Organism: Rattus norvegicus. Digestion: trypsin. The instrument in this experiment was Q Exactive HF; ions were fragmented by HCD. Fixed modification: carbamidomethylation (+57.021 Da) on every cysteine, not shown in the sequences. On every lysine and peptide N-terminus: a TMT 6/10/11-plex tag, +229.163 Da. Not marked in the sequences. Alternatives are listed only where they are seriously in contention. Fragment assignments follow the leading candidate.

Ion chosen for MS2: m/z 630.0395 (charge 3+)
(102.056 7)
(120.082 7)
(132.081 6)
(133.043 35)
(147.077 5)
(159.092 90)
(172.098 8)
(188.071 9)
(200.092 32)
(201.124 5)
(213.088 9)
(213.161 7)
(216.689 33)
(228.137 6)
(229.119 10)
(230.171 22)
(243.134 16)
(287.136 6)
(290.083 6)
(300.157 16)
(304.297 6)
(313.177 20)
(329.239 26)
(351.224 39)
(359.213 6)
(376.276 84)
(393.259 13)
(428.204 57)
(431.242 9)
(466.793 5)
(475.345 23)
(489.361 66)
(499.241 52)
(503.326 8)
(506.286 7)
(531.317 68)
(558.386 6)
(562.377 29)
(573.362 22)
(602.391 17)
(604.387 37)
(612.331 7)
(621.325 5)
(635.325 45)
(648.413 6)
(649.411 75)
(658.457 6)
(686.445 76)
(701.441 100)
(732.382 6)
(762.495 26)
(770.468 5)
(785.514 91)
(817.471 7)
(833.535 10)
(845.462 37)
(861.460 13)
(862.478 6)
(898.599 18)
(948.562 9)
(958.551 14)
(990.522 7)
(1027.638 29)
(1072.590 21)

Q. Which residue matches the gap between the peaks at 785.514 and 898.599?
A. The two peaks differ by 113.085; this matches leucine or isoleucine (L/I), residue mass 113.084.

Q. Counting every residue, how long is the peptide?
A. A total of 12 residues.

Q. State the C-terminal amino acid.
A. K, that is, lysine.

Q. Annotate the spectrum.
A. 376.276 (y1), 489.361 (y2), 604.387 (y3), 701.441 (y4), 351.224 (y4 2+), 431.242 (y5 2+), 990.522 (y6), 329.239 (b1), 573.362 (b3), 686.445 (b4), 785.514 (b5), 898.599 (b6), 1027.638 (b7), 201.124 (internal-N[+0.9840]L-CO), 213.088 (internal-PN[+0.9840]), 213.161 (internal-LV), 229.119 (internal-N[+0.9840]L), 243.134 (internal-LE), 290.083 (internal-EC), 102.056 (imm(E)), 120.082 (imm(F)), 133.043 (imm(C(cam))), 230.171 (intact tag)

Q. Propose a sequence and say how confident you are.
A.
1. VPFLVLECPN[+0.9840]LK (99%)

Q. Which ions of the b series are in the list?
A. b1, b3, b4, b5, b6 and b7.

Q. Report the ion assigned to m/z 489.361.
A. The peak at m/z 489.361 belongs to y2, i.e. the last 2 residues (LK), charge 1+.